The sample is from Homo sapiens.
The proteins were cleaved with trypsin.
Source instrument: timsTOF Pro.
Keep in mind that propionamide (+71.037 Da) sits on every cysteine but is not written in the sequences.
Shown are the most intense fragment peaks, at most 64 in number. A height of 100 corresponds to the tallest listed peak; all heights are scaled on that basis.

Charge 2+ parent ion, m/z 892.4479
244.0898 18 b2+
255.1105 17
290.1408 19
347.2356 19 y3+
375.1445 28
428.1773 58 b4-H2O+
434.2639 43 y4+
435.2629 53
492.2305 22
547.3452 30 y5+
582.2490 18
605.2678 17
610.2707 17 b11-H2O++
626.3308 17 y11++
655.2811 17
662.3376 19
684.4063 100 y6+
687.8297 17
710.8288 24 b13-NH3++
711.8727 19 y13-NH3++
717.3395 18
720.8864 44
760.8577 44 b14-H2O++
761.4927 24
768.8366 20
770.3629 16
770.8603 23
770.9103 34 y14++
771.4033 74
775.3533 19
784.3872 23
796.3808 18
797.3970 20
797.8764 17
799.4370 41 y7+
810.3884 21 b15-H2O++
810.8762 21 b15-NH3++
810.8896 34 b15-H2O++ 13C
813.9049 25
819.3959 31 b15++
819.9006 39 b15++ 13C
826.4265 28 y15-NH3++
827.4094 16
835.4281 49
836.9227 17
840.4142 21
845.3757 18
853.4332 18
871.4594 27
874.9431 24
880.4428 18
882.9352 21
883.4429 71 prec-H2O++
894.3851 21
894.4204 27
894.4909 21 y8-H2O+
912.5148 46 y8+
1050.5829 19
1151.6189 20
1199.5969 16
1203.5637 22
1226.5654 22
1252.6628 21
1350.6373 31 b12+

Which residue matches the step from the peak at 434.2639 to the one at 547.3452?
The distance between the peaks is 113.0813, which fits the residue mass of leucine or isoleucine (L/I), 113.0841.

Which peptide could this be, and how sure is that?
DQTTSTTHIN[Deamidated]HISTVK
ID confidence: 99%